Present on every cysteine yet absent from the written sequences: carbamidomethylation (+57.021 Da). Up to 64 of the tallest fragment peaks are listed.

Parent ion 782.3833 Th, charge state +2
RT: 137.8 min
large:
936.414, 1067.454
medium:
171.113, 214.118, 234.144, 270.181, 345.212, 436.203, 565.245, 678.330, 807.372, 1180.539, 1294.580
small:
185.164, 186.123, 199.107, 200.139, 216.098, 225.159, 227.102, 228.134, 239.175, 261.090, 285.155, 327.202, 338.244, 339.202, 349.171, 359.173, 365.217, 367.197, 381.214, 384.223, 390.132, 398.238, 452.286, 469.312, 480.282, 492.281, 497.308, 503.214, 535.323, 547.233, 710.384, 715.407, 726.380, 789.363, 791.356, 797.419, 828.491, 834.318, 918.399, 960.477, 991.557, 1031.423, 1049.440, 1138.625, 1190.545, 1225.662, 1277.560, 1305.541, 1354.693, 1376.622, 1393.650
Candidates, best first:
1. GLVNLMEELESDSK, probability 0.99
Elemental formula: C65H110N16O26S
Calculated monoisotopic mass: 1562.7498 Da
Intensity explained: 77%
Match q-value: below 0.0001
From protein: Isoprenyl transferase (uppS, O67291)
Residues: 107-120
Peak identities: 1067.454 = y9, 936.414 = y8, 1294.580 = y11, 1180.539 = y10, 171.113 = b2, 436.203 = y4, 214.118 = VN internal, 807.372 = y7, 565.245 = y5, 678.330 = y6, 234.144 = y2, 270.181 = b3, 200.139 = NL-CO internal, 918.399 = y8-H2O, 228.134 = NL internal, 384.223 = b4, 327.202 = LVN internal, 497.308 = b5, 480.282 = b5-NH3, 367.197 = b4-NH3, 1277.560 = y11-NH3, 1393.650 = y12, 349.171 = y3, 1049.440 = y9-H2O, 469.312 = a5, 789.363 = y7-H2O, 390.132 = MEE internal, 547.233 = y5-H2O, 503.214 = LMEE internal, 1376.622 = y12-NH3, 186.123 = VN-CO internal, 261.090 = ME internal, 359.173 = NLM internal

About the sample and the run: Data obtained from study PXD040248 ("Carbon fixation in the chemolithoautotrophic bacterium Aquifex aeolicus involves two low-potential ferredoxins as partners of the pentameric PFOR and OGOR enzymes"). Species: Aquifex aeolicus. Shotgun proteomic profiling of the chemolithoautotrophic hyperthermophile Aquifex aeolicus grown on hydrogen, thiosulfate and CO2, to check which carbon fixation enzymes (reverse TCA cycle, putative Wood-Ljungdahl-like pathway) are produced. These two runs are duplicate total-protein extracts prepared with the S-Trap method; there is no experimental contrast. The sample: strain: VF5; material: cells; medium: SME mineral medium with thiosulfate under H2/CO2; time: late exponential phase; extract: total protein extract (5% SDS), S-Trap digestion. The peptides result from digestion with trypsin. Acquisition: HCD on Q Exactive.